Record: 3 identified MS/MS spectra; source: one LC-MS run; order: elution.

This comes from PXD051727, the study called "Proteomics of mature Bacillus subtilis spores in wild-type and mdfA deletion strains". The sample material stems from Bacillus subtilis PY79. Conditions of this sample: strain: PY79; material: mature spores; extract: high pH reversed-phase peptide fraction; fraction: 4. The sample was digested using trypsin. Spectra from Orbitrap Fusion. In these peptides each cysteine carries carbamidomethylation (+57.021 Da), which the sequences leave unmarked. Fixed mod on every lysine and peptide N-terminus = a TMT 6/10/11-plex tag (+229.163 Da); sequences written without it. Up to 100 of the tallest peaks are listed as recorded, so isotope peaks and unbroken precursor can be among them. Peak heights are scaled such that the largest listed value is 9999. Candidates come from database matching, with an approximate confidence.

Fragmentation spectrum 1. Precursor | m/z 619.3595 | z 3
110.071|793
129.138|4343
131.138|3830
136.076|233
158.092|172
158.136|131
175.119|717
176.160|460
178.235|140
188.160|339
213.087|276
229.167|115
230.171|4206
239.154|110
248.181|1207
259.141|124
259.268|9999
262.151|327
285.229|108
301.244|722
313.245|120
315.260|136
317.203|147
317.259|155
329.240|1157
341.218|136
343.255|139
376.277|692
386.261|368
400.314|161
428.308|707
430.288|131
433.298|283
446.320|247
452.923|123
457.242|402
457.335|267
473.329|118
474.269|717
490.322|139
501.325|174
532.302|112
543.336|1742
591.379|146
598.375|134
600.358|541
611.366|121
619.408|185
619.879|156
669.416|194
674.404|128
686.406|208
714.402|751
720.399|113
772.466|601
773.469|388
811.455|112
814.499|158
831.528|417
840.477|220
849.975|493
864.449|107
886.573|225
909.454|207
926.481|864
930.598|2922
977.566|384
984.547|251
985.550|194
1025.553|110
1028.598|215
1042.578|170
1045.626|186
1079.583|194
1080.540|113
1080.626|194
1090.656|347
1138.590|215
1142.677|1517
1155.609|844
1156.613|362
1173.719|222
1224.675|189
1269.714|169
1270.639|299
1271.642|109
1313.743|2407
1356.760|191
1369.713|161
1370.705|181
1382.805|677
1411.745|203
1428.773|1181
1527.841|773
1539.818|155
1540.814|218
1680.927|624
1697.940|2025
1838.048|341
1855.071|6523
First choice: VVN[Deamidated]GNPN[Deamidated]VKPTTR
How sure: 99%
Modifications: deamidation on N3 and deamidation on N7
Error: -0.1 ppm
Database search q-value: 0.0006
Stretches of unproven order: P10-T12
Ions assigned:
y1 175.119
y4 474.269
y5 831.528
y6 930.598
y7 1045.626
y8 1142.677
y10 1313.743
y11 1428.773
y12 1527.841
b1 329.240
b2 428.308
b3 543.336
b4 600.358
b5 714.402
b6 811.455
b7 926.481
b8 1025.553
b9 1382.805
y1-NH3 158.092
y2-NH3 259.141
y4-NH3 457.242
y5-NH3 814.499
y7-NH3 1028.598
y11-NH3 1411.745
b7-NH3 909.454
a1 301.244
a2 400.314
a5 686.406
PN[Deamidated]VK internal 669.416
intact tag 230.171
reporter ion 129.138
reporter ion 131.138

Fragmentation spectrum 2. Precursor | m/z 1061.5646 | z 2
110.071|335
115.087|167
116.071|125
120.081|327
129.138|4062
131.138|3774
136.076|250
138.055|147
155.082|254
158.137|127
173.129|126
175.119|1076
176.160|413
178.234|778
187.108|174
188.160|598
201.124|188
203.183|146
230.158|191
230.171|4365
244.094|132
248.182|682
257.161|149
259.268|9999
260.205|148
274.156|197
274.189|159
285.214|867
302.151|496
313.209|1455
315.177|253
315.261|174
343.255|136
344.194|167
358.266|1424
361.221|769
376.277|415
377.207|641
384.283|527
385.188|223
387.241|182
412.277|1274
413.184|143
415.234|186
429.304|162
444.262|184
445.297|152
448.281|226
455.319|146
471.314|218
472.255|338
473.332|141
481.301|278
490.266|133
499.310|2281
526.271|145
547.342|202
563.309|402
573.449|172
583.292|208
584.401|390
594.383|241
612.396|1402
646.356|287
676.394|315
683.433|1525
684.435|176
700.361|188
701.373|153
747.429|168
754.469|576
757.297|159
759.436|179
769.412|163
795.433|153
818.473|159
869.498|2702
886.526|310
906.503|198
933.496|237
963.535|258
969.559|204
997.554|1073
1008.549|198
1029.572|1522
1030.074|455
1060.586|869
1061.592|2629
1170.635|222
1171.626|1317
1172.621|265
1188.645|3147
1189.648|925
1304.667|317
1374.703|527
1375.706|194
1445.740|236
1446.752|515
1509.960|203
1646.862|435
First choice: M[Oxidation]VSLAADQPGFLGVESVR picked at isotope +1
How sure: 99%
Modifications: oxidation on M1
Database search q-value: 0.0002
Stretches of unproven order: V2-S3, Q8-P9, G13-V14
Ions assigned:
y1 175.119
y2 274.189
y3 361.221
y4 490.266
y6 646.356
y7 759.436
y8 906.503
y9 963.535
y11 1188.645
y13 1374.703
y14 1445.740
b1 377.207
b3 563.309
b4 676.394
b5 747.429
b6 818.473
b7 933.496
y2-NH3 257.161
y3-NH3 344.194
y4-H2O 472.255
y11-H2O 1170.635
y11-NH3 1171.626
b2-CH4SO 412.277
b3-CH4SO 499.310
b4-CH4SO 612.396
b5-CH4SO 683.433
b6-CH4SO 754.469
b7-CH4SO 869.498
b8-CH4SO 997.554
a2 448.281
PGF internal 302.151
PGFL internal 415.234
immonium F 120.081
intact tag 230.171
reporter ion 129.138
reporter ion 131.138
b5-CH4SO M+1 684.435
y11-NH3 M+1 1172.621
y11 M+1 1189.648
y13 M+1 1375.706
y14 M+1 1446.752

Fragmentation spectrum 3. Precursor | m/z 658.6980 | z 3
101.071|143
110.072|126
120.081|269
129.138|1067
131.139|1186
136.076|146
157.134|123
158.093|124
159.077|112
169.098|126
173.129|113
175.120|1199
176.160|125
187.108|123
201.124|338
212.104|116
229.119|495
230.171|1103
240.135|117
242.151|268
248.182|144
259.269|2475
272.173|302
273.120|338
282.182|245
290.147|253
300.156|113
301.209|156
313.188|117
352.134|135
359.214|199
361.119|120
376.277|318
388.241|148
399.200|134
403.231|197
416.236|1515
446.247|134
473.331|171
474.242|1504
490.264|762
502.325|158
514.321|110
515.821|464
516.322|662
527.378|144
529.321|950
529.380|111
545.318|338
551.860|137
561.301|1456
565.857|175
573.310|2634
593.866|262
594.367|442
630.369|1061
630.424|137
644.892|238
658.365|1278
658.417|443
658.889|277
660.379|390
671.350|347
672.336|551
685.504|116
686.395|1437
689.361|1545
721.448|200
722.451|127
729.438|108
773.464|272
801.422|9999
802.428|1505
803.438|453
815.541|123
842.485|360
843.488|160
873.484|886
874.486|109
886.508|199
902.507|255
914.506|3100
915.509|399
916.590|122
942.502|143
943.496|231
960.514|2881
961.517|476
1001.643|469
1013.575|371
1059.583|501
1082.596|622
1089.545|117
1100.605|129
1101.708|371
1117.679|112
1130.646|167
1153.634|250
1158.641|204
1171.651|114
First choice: EDVIDLVSALQASIDR picked at isotope +1
How sure: 99%
Modifications: only the fixed ones
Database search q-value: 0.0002
Stretches of unproven order: none
Ions assigned:
y1 175.120
y2 290.147
y3 403.231
y4 490.264
y5 561.301
y6 689.361
y8 873.484
y9 960.514
y10 1059.583
b1 359.214
b2 474.242
b3 573.310
b4 686.395
b5 801.422
b6 914.506
b7 1013.575
b8 1100.605
b9 1171.651
y1-NH3 158.093
y2-NH3 273.120
y6-H2O 671.350
y6-NH3 672.336
y9-H2O 942.502
y9-NH3 943.496
b8-H2O 1082.596
b9-H2O 1153.634
a2 446.247
a3 545.318
a6 886.508
p^3 658.365
SA internal 159.077
VS-H2O internal 169.098
SI-CO internal 173.129
VS internal 187.108
SI internal 201.124
ID internal 229.119
LQ internal 242.151
ALQ internal 313.188
immonium Q 101.071
intact tag 230.171
reporter ion 129.138
reporter ion 131.139
b5 M+1 802.428
b5 M+2 803.438
y8 M+1 874.486
b6 M+1 915.509
y9 M+1 961.517